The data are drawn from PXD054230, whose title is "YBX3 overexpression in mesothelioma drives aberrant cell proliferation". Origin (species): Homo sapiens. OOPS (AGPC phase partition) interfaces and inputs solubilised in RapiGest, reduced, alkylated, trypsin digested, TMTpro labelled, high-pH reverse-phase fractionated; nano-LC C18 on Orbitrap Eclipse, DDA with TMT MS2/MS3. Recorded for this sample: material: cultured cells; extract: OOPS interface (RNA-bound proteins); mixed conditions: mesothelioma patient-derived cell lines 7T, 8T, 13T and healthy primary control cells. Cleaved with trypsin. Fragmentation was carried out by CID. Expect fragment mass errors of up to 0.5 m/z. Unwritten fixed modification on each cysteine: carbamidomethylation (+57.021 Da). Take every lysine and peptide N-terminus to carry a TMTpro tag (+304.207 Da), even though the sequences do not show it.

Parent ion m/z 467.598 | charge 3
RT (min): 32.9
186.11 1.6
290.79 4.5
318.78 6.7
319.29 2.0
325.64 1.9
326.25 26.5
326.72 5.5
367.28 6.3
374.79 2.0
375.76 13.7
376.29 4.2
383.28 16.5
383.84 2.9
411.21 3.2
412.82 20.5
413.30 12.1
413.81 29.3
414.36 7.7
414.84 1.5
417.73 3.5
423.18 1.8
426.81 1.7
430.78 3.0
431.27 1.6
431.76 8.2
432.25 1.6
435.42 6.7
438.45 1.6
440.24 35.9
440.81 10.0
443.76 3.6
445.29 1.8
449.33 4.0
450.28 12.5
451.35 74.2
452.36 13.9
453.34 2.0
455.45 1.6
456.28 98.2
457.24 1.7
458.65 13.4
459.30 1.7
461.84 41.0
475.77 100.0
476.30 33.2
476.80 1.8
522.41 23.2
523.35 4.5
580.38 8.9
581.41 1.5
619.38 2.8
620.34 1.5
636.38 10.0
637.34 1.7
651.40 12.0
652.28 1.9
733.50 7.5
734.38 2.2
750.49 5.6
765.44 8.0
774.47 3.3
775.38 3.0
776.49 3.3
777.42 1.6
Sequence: M(ox)QANNAK
ID confidence: probable
Competing matches: none
Mods: oxidation on M1; Molecular formula: C46[13C]14H103N13[15N]4O18S; Theoretical neutral mass: 1399.7739 Da; Intensity explained: 54%; Cleavages seen: 5 of 6; Organism: Homo sapiens; Neutral mass: 1399.772 Da; Order not fixed by the main ion series: M1-Q2
Peak identities: 451.35 (y1) | 522.41 (y2) | 636.38 (y3) | 318.78 (y3 2+) | 750.49 (y4) | 375.76 (y4 2+) | 411.21 (y5 2+) | 580.38 (b2) | 651.40 (b3) | 326.25 (b3 2+) | 765.44 (b4) | 383.28 (b4 2+) | 440.24 (b5 2+) | 619.38 (y3-NH3) | 733.50 (y4-NH3) | 475.77 (b6 2+ or y6 2+) | 461.84 (prec-H2O 3+) | 523.35 (y2 isotope) | 581.41 (b2 isotope) | 637.34 (y3 isotope) | 652.28 (b3 isotope) | 734.38 (y4-NH3 isotope)